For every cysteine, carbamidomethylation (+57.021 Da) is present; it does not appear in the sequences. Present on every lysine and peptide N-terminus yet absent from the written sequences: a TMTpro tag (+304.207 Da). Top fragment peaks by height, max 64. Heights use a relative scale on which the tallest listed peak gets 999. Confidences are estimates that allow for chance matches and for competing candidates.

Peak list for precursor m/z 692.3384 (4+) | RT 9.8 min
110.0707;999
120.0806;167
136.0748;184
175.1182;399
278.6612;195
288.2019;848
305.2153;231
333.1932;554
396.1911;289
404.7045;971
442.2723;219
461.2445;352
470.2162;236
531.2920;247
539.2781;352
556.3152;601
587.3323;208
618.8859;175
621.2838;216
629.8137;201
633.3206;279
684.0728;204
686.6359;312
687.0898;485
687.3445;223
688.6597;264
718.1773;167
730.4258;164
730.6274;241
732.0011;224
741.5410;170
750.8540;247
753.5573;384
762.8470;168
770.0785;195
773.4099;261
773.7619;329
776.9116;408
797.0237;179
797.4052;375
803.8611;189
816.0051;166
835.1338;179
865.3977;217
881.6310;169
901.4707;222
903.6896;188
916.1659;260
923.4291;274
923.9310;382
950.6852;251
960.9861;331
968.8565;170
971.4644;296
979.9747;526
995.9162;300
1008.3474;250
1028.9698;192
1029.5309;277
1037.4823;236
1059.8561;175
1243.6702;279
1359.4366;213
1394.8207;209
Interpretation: HNHDLSSYQDTIQQLENELR plus a sodium ion in place of a proton (+21.982 Da), site not determined
How sure: 0.90
From protein: Neurofilament medium polypeptide (NEFM, P07197)
Peak labels: imm H at 110.0707, imm Y at 136.0748, y1 at 175.1182, b2(2+) at 278.6612, y2 at 288.2019, intact tag at 305.2153, b4-NH3(2+) at 396.1911, b4(2+) at 404.7045, b1 at 442.2723, b5(2+) at 461.2445, y4 at 531.2920, b7-H2O(2+) at 539.2781, b2 at 556.3152, b8(2+) at 629.8137, y6 at 773.4099, b11-H2O(2+) at 803.8611, y7 at 901.4707, y15(2+) at 923.4291, y15(2+) 13C at 923.9310, y16-NH3(2+) at 971.4644, y16(2+) at 979.9747, y17-NH3(2+) at 1028.9698, y8 at 1029.5309, y17(2+) at 1037.4823, y10 at 1243.6702

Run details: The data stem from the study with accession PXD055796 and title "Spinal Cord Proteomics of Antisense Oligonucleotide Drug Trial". The sample was taken from Homo sapiens. Conditions of this sample: run type: fraction series; material: spinal cord tissue; extract: high-pH reversed-phase peptide fraction; fraction: 55. The proteins had been digested by trypsin. Note that the data were acquired on Orbitrap Astral with HCD fragmentation.